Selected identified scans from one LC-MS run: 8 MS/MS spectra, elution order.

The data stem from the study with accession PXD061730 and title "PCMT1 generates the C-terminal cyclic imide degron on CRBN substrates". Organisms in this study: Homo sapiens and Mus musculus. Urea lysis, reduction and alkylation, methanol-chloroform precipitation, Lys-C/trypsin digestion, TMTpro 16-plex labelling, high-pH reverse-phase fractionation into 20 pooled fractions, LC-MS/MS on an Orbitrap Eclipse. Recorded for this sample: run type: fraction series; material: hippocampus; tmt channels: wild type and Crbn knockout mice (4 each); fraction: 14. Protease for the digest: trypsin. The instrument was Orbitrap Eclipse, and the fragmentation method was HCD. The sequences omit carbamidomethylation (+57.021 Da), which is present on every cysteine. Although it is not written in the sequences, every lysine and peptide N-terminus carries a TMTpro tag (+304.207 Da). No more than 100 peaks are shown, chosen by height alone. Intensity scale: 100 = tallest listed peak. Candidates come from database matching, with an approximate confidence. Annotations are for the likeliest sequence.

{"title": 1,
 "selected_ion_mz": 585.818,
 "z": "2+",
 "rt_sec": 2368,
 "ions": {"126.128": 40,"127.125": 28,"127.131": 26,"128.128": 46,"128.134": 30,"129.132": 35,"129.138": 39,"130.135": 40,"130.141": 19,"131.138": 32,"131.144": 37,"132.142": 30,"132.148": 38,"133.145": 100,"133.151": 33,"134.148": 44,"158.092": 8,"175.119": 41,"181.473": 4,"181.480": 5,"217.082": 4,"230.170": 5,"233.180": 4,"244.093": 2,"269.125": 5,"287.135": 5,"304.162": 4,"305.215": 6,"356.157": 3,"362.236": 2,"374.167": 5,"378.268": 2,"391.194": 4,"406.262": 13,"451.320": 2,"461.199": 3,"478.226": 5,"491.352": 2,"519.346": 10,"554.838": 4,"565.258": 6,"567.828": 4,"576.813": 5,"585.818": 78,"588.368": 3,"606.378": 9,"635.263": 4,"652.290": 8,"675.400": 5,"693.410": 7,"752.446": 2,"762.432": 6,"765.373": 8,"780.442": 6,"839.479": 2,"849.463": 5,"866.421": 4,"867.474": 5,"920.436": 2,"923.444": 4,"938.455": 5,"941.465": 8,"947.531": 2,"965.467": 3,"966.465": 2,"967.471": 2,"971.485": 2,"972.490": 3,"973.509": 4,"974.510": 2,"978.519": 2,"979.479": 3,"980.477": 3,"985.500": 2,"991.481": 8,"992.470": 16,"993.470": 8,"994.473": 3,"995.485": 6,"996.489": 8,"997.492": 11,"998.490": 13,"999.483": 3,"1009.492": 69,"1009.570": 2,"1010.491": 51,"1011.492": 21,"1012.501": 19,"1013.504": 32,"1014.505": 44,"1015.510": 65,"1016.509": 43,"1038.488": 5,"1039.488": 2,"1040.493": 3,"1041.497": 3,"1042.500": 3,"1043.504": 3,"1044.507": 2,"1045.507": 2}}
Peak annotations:
  175.119 y_1
  304.162 y_2
  391.194 y_3
  478.226 y_4
  565.258 y_5
  652.290 y_6
  765.373 y_7
  406.262 b_1
  519.346 b_2
  606.378 b_3
  693.410 b_4
  780.442 b_5
  867.474 b_6
  158.092 y_1-NH3
  287.135 y_2-NH3
  374.167 y_3-NH3
  461.199 y_4-NH3
  635.263 y_6-NH3
  588.368 b_3-H2O
  675.400 b_4-H2O
  762.432 b_5-H2O
  849.463 b_6-H2O
  378.268 a_1
  491.352 a_2
  752.446 a_5
  839.479 a_6
  576.813 p-H2O++
  585.818 p++
  305.215 cleaved tag
  126.128 tag reporter
  127.125 tag reporter
  127.131 tag reporter
  128.128 tag reporter
  128.134 tag reporter
  129.132 tag reporter
  129.138 tag reporter
  130.135 tag reporter
  130.141 tag reporter
  131.138 tag reporter
  131.144 tag reporter
  132.142 tag reporter
  132.148 tag reporter
  133.145 tag reporter
  133.151 tag reporter
  134.148 tag reporter
Rank 1: TISSSSER (99%)
Chemical formula: C41[13C]7H84N12[15N]2O19

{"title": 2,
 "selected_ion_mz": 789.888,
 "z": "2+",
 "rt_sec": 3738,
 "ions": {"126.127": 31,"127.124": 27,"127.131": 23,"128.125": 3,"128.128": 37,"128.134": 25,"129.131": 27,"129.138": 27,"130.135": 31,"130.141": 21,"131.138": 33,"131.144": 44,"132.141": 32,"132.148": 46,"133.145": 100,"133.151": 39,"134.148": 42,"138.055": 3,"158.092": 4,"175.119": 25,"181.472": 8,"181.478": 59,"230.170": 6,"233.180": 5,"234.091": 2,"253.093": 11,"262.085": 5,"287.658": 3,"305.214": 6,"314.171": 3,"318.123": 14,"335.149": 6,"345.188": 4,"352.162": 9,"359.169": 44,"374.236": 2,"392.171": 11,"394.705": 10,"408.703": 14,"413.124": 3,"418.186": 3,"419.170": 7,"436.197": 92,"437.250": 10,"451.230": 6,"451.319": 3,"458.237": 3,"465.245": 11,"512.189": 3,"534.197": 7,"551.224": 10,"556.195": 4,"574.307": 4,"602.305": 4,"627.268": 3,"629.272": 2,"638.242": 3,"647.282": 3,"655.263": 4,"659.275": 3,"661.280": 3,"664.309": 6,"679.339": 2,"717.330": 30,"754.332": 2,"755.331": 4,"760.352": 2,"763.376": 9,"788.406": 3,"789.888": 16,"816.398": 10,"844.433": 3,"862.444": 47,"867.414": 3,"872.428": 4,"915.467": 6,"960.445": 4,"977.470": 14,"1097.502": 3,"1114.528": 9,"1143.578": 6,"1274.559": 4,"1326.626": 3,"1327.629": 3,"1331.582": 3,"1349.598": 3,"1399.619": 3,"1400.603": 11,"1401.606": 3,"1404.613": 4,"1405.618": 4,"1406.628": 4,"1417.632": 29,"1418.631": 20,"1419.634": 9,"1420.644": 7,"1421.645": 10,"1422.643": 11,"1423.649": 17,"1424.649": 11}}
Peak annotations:
  175.119 y_1
  335.149 y_2
  436.197 y_3
  551.224 y_4
  664.309 y_5
  763.376 y_6
  862.444 y_7
  977.470 y_8
  1114.528 y_9
  465.245 b_1
  602.305 b_2
  717.330 b_3
  816.398 b_4
  915.467 b_5
  458.237 b_5++
  1143.578 b_7
  158.092 y_1-NH3
  318.123 y_2-NH3
  418.186 y_3-H2O
  419.170 y_3-NH3
  534.197 y_4-NH3
  647.282 y_5-NH3
  844.433 y_7-H2O
  960.445 y_8-NH3
  1097.502 y_9-NH3
  437.250 a_1
  574.307 a_2
  788.406 a_4
  789.888 p++
  234.091 internal TC-CO
  253.093 internal HD
  262.085 internal TC
  314.171 internal DVV
  352.162 internal HDV
  451.230 internal HDVV
  305.214 cleaved tag
  126.127 tag reporter
  127.124 tag reporter
  127.131 tag reporter
  128.125 tag reporter
  128.128 tag reporter
  128.134 tag reporter
  129.131 tag reporter
  129.138 tag reporter
  130.135 tag reporter
  130.141 tag reporter
  131.138 tag reporter
  131.144 tag reporter
  132.141 tag reporter
  132.148 tag reporter
  133.145 tag reporter
  133.151 tag reporter
  134.148 tag reporter
Rank 1: CHDVVIDTCR (99%)
Chemical formula: C58[13C]7H108N18[15N]2O21S2

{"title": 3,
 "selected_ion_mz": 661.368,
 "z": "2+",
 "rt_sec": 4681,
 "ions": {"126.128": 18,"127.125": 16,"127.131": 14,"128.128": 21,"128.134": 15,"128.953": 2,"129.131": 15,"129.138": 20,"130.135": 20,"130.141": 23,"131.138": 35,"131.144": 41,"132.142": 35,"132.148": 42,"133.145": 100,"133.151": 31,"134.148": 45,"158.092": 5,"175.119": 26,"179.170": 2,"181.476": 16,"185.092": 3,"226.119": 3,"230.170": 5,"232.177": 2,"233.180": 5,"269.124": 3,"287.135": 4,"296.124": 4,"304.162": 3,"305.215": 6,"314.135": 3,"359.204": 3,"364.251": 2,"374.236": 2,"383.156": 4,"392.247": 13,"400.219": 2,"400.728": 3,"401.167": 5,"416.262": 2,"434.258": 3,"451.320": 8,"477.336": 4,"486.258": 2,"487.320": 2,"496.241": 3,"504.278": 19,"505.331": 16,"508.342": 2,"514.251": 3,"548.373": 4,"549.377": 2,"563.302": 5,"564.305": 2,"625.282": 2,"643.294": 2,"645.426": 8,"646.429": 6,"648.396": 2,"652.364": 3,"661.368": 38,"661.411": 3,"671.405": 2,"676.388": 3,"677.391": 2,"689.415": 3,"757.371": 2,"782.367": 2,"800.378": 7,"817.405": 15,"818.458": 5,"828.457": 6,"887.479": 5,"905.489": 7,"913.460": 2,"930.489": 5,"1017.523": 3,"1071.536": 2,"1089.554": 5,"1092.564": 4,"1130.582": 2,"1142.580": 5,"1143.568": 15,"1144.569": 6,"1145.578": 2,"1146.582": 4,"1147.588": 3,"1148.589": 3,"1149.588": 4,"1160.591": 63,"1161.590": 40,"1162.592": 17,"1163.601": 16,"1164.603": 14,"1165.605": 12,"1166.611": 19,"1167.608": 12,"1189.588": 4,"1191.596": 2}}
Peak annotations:
  175.119 y_1
  304.162 y_2
  504.278 y_4
  817.405 y_7
  930.489 y_8
  392.247 b_1
  505.331 b_2
  689.415 b_4
  818.458 b_5
  905.489 b_6
  158.092 y_1-NH3
  287.135 y_2-NH3
  400.219 y_3-NH3
  800.378 y_7-NH3
  913.460 y_8-NH3
  487.320 b_2-H2O
  671.405 b_4-H2O
  887.479 b_6-H2O
  364.251 a_1
  477.336 a_2
  652.364 p-H2O++
  661.368 p++
  296.124 internal PSE-H2O
  314.135 internal PSE
  401.167 internal PSES
  514.251 internal PSESL
  643.294 internal PSESLE
  305.215 cleaved tag
  126.128 tag reporter
  127.125 tag reporter
  127.131 tag reporter
  128.128 tag reporter
  128.134 tag reporter
  129.131 tag reporter
  129.138 tag reporter
  130.135 tag reporter
  130.141 tag reporter
  131.138 tag reporter
  131.144 tag reporter
  132.142 tag reporter
  132.148 tag reporter
  133.145 tag reporter
  133.151 tag reporter
  134.148 tag reporter
Rank 1: SLPSESLER (99%)
Chemical formula: C50[13C]7H97N13[15N]2O20

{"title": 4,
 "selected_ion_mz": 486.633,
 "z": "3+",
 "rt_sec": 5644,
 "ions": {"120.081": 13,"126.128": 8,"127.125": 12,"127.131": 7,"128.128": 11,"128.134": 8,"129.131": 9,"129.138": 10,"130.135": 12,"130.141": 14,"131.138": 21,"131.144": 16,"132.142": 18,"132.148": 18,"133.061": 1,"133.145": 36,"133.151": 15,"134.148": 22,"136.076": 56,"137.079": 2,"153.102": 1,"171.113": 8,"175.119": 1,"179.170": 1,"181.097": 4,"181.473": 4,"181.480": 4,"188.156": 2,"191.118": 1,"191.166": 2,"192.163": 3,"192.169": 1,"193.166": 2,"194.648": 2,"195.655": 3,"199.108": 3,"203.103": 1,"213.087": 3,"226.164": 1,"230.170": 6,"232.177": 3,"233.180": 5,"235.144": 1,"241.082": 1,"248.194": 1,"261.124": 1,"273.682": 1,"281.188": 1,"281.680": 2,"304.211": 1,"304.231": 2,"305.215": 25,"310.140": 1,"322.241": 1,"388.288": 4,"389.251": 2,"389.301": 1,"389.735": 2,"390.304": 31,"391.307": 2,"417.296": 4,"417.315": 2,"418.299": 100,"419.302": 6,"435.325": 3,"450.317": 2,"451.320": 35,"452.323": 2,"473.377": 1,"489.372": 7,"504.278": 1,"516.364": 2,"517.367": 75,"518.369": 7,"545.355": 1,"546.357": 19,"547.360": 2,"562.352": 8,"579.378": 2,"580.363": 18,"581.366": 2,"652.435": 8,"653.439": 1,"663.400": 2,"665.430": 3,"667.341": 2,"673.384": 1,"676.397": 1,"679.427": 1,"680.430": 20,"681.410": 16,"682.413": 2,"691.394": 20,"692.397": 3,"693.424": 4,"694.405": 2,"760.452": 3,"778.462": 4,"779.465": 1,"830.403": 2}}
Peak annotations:
  451.320 y_1
  226.164 y_1++
  580.363 y_2
  681.410 y_3
  778.462 y_4
  389.735 y_4++
  418.299 b_1
  517.367 b_2
  680.430 b_3
  562.352 y_2-H2O
  281.680 y_2-H2O++
  663.400 y_3-H2O
  760.452 y_4-H2O
  390.304 a_1
  489.372 a_2
  652.435 a_3
  171.113 internal PT-CO
  181.097 internal PT-H2O
  199.108 internal PT
  261.124 internal YP
  136.076 Y immonium
  305.215 cleaved tag
  126.128 tag reporter
  127.125 tag reporter
  127.131 tag reporter
  128.128 tag reporter
  128.134 tag reporter
  129.131 tag reporter
  129.138 tag reporter
  130.135 tag reporter
  130.141 tag reporter
  131.138 tag reporter
  131.144 tag reporter
  132.142 tag reporter
  132.148 tag reporter
  133.145 tag reporter
  133.151 tag reporter
  134.148 tag reporter
  137.079 Y immonium iso1
  391.307 a_1 iso1
  419.302 b_1 iso1
  452.323 y_1 iso1
  518.369 b_2 iso1
  581.366 y_2 iso1
  653.439 a_3 iso1
  682.413 y_3 iso1
  779.465 y_4 iso1
Rank 1: IVYPTEK (99%)
Chemical formula: C56[13C]14H114N10[15N]4O18

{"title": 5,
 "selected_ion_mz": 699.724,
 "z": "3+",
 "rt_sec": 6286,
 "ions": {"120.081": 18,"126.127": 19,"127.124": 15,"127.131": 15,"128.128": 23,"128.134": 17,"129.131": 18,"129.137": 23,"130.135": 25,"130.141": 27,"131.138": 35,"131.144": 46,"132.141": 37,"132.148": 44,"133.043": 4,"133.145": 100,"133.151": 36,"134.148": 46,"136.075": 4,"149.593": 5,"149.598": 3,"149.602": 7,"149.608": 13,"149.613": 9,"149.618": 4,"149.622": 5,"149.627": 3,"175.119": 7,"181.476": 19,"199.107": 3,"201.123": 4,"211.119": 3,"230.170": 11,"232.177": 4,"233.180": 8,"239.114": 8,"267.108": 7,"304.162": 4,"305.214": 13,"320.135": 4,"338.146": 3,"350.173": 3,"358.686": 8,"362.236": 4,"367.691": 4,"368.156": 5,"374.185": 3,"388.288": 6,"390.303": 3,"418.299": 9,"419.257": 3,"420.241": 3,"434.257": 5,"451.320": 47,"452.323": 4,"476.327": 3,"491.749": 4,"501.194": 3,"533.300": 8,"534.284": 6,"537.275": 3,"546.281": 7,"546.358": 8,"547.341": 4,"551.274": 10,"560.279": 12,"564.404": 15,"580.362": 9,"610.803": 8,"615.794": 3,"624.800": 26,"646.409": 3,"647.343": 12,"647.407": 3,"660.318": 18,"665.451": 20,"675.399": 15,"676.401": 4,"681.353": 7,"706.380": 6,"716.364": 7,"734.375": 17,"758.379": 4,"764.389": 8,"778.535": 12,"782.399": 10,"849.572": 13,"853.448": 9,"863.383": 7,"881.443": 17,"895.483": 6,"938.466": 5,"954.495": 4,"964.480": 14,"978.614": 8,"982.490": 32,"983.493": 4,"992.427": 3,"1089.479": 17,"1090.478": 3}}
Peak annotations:
  451.320 y_1
  564.404 y_2
  665.451 y_3
  778.535 y_4
  849.572 y_5
  978.614 y_6
  362.236 b_1
  419.257 b_2
  533.300 b_3
  647.343 b_4
  734.375 b_5
  881.443 b_6
  982.490 b_7
  560.279 b_8++
  624.800 b_9++
  660.318 b_10++
  716.364 b_5-H2O
  964.480 b_7-H2O
  551.274 b_8-H2O++
  615.794 b_9-H2O++
  758.379 b_12-H2O++
  706.380 a_5
  853.448 a_6
  954.495 a_7
  211.119 internal TH-CO
  239.114 internal TH
  267.108 internal HE
  320.135 internal HEA-H2O
  338.146 internal HEA
  368.156 internal THE
  120.081 F immonium
  305.214 cleaved tag
  126.127 tag reporter
  127.124 tag reporter
  127.131 tag reporter
  128.128 tag reporter
  128.134 tag reporter
  129.131 tag reporter
  129.137 tag reporter
  130.135 tag reporter
  130.141 tag reporter
  131.138 tag reporter
  131.144 tag reporter
  132.141 tag reporter
  132.148 tag reporter
  133.145 tag reporter
  133.151 tag reporter
  134.148 tag reporter
  452.323 y_1 iso1
  983.493 b_7 iso1
Rank 1: GGNNSFTHEALTLK (99%)
Chemical formula: C80[13C]14H151N21[15N]4O28

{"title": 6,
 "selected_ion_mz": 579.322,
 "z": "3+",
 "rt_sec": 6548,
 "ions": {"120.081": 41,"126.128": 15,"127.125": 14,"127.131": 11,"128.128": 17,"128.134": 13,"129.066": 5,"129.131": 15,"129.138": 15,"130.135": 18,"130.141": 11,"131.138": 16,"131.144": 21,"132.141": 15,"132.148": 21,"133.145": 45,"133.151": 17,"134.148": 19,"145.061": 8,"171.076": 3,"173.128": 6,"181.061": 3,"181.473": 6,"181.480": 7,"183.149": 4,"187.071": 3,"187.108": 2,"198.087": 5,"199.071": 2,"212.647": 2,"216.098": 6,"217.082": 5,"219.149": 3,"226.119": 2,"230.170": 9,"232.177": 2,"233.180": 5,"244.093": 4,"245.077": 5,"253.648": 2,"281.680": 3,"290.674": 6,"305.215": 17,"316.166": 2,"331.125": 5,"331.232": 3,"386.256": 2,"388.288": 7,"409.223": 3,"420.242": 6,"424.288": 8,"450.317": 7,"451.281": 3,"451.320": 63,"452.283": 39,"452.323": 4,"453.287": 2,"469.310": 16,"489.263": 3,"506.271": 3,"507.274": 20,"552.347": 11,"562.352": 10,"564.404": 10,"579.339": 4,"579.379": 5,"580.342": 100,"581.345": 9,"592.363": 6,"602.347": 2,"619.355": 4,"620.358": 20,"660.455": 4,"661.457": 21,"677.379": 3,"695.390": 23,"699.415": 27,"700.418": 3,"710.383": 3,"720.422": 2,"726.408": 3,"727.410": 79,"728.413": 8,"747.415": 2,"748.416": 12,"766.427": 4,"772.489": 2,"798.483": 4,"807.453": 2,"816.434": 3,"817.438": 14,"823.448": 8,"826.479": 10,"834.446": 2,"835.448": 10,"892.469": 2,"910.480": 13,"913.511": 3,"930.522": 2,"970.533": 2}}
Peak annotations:
  451.320 y_1
  695.390 y_3
  766.427 y_4
  823.448 y_5
  910.480 y_6
  452.283 b_1
  727.410 b_3
  826.479 b_4
  913.511 b_5
  970.533 b_6
  562.352 y_2-H2O
  281.680 y_2-H2O++
  677.379 y_3-H2O
  748.416 y_4-H2O
  892.469 y_6-H2O
  710.383 b_3-NH3
  424.288 a_1
  552.347 a_2
  699.415 a_3
  798.483 a_4
  129.066 internal GA
  145.061 internal SG
  187.071 internal AD
  187.108 internal VS
  198.087 internal SGA-H2O
  216.098 internal SGA
  217.082 internal DE-CO
  244.093 internal GAD
  245.077 internal DE
  331.125 internal SGAD
  120.081 F immonium
  305.215 cleaved tag
  126.128 tag reporter
  127.125 tag reporter
  127.131 tag reporter
  128.128 tag reporter
  128.134 tag reporter
  129.131 tag reporter
  129.138 tag reporter
  130.135 tag reporter
  130.141 tag reporter
  131.138 tag reporter
  131.144 tag reporter
  132.141 tag reporter
  132.148 tag reporter
  133.145 tag reporter
  133.151 tag reporter
  134.148 tag reporter
  452.323 y_1 iso1
  453.287 b_1 iso1
  700.418 a_3 iso1
  728.413 b_3 iso1
Rank 1: FQFVSGADEK (99%)
Chemical formula: C67[13C]14H124N14[15N]4O23

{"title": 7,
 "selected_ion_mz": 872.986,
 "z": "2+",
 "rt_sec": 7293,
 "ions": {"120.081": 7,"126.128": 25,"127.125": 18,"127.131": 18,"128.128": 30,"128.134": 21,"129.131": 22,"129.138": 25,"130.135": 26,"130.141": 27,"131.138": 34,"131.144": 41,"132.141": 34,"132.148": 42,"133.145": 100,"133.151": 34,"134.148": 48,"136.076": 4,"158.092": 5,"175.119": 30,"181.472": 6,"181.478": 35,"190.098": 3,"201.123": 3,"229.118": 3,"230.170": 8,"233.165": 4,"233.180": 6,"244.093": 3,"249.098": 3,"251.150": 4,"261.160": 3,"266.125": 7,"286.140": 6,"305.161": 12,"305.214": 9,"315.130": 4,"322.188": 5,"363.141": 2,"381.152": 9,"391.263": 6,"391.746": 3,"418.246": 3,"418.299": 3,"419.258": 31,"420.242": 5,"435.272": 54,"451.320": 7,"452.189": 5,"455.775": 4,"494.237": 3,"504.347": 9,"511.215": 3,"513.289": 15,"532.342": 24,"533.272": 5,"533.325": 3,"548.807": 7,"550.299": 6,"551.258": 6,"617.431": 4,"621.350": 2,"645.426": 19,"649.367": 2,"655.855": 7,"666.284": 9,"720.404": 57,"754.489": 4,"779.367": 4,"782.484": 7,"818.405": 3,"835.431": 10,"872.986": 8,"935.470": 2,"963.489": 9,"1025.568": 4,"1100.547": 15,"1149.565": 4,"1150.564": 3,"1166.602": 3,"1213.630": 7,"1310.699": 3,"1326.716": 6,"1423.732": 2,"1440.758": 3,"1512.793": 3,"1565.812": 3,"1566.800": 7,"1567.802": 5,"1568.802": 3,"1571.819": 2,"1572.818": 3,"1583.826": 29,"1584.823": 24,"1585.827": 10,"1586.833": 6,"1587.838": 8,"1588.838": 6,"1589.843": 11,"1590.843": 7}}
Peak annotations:
  175.119 y_1
  322.188 y_2
  435.272 y_3
  550.299 y_4
  649.367 y_5
  720.404 y_6
  835.431 y_7
  963.489 y_8
  1100.547 y_9
  1213.630 y_10
  1326.716 y_11
  419.258 b_1
  532.342 b_2
  645.426 b_3
  782.484 b_4
  1025.568 b_6
  513.289 b_6++
  548.807 b_7++
  1310.699 b_9
  655.855 b_9++
  158.092 y_1-NH3
  305.161 y_2-NH3
  418.246 y_3-NH3
  533.272 y_4-NH3
  818.405 y_7-NH3
  391.263 a_1
  504.347 a_2
  617.431 a_3
  754.489 a_4
  872.986 p++
  201.123 internal DL-CO
  229.118 internal DL
  233.165 internal LF-CO
  244.093 internal QD
  251.150 internal LH
  261.160 internal LF
  266.125 internal HQ
  286.140 internal DAV
  315.130 internal QDA
  381.152 internal HQD
  452.189 internal HQDA
  494.237 internal LHQD
  120.081 F immonium
  305.214 cleaved tag
  126.128 tag reporter
  127.125 tag reporter
  127.131 tag reporter
  128.128 tag reporter
  128.134 tag reporter
  129.131 tag reporter
  129.138 tag reporter
  130.135 tag reporter
  130.141 tag reporter
  131.138 tag reporter
  131.144 tag reporter
  132.141 tag reporter
  132.148 tag reporter
  133.145 tag reporter
  133.151 tag reporter
  134.148 tag reporter
Rank 1: NLLHQDAVDLFR (99%)
Chemical formula: C72[13C]7H126N20[15N]2O22

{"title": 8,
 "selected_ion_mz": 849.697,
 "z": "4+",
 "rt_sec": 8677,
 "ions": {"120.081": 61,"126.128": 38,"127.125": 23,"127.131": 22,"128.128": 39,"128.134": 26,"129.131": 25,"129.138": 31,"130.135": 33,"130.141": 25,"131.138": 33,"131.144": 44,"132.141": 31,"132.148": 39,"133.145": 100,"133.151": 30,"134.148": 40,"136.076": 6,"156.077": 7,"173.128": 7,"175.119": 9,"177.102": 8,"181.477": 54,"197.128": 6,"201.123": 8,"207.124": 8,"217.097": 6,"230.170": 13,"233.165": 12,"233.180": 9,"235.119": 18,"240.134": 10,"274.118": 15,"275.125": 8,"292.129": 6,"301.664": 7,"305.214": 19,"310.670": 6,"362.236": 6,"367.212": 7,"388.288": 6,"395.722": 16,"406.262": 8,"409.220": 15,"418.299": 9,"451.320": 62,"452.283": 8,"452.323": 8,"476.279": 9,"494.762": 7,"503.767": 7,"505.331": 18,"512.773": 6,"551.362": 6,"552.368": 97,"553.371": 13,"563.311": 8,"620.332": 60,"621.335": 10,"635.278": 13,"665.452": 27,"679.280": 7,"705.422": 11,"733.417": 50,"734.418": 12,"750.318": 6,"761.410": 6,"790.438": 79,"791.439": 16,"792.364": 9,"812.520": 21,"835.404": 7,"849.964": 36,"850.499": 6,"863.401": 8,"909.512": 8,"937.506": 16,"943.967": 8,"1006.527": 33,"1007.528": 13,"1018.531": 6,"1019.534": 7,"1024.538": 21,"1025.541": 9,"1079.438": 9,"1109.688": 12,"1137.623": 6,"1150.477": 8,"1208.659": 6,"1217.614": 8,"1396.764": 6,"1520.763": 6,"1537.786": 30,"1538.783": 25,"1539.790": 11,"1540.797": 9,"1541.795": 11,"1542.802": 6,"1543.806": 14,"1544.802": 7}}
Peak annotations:
  451.320 y_1
  552.368 y_2
  665.452 y_3
  812.520 y_4
  1109.688 y_7
  1396.764 y_10
  362.236 b_1
  476.279 b_2
  563.311 b_3
  620.332 b_4
  733.417 b_5
  790.438 b_6
  937.506 b_7
  1024.538 b_8
  1137.623 b_9
  1208.659 b_10
  943.967 b_17++
  1006.527 b_8-H2O
  1520.763 b_14-H2O
  705.422 a_5
  909.512 a_7
  173.128 internal SI-CO
  201.123 internal SI
  207.124 internal PH-CO
  235.119 internal PH
  274.118 internal GFS-H2O
  292.129 internal GFS
  635.278 internal PHIGDD
  120.081 F immonium
  305.214 cleaved tag
  126.128 tag reporter
  127.125 tag reporter
  127.131 tag reporter
  128.128 tag reporter
  128.134 tag reporter
  129.131 tag reporter
  129.138 tag reporter
  130.135 tag reporter
  130.141 tag reporter
  131.138 tag reporter
  131.144 tag reporter
  132.141 tag reporter
  132.148 tag reporter
  133.145 tag reporter
  133.151 tag reporter
  134.148 tag reporter
  452.323 y_1 iso1
  553.371 y_2 iso1
  621.335 b_4 iso1
  734.418 b_5 iso1
  791.439 b_6 iso1
  1007.528 b_8-H2O iso1
  1025.541 b_8 iso1
Rank 1: GNSGLGFSIAGGTDNPHIGDDPSIFITK (99%)
Chemical formula: C138[13C]14H237N35[15N]4O48